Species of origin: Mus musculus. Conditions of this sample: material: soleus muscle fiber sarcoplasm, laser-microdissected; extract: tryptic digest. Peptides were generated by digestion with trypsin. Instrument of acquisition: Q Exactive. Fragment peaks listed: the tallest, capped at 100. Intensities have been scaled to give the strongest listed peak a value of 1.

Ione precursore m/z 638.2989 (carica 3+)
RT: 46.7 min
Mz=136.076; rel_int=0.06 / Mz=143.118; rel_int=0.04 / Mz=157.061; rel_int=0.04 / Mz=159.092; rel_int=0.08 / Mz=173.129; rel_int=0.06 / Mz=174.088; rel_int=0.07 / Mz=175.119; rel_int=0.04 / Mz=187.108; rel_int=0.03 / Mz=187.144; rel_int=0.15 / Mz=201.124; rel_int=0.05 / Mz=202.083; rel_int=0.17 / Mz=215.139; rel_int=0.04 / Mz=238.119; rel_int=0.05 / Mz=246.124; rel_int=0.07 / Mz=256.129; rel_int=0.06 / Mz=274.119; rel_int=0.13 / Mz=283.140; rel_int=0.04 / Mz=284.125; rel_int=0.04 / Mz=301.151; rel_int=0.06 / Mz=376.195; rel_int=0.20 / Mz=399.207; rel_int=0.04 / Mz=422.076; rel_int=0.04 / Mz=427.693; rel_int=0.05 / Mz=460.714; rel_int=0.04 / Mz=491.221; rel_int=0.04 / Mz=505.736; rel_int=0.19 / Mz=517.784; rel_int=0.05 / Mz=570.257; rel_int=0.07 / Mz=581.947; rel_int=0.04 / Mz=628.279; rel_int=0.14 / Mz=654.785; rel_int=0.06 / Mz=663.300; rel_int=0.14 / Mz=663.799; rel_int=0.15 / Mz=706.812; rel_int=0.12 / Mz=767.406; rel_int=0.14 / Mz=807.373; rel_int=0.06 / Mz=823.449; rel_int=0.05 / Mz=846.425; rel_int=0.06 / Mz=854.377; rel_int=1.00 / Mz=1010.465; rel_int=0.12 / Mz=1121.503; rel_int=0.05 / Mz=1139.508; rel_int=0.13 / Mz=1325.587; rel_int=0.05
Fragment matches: 175.12: y1 +R, 376.20: y4 +GGS, 491.22: y5 +D, 628.28: y6 +H, 854.38: y8 +PE, 427.69: y8++, 1010.47: y9 +K[Formyl], 505.74: y9++, 1139.51: y10 +E, 570.26: y10++, 1325.59: y11 +W, 663.30: y11++, 706.81: y12++ +S, 202.08: b2 +NS, 301.15: b3 +V, 1121.50: y10-H2O, 654.79: y11-NH3++, 283.14: b3-H2O, 284.13: b3-NH3, 174.09: a2, 173.13: int SL-CO, 187.11: int SV, 201.12: int SL, 246.12: int SW-CO, 274.12: int SW, 159.09: W immonium, 663.80: y11++ 13C
Hits: {"NSVSLSWEK[Formyl]PEHDGGSR": 0.90}
Modifications: formylation on K9
Elemental formula: C80H121N25O30
Calculated mass: 1911.8711 Da
Precursor error: +2.0 ppm
Matched intensity: 78%
Bond coverage: 11 of 16
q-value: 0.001
Protein match: Titin (Ttn, A2ASS6)
Organism: Mus musculus
Precursor neutral mass: 1911.875 Da
Order taken from the database: N1-S2, S4-L5, P10-E11, G14-S16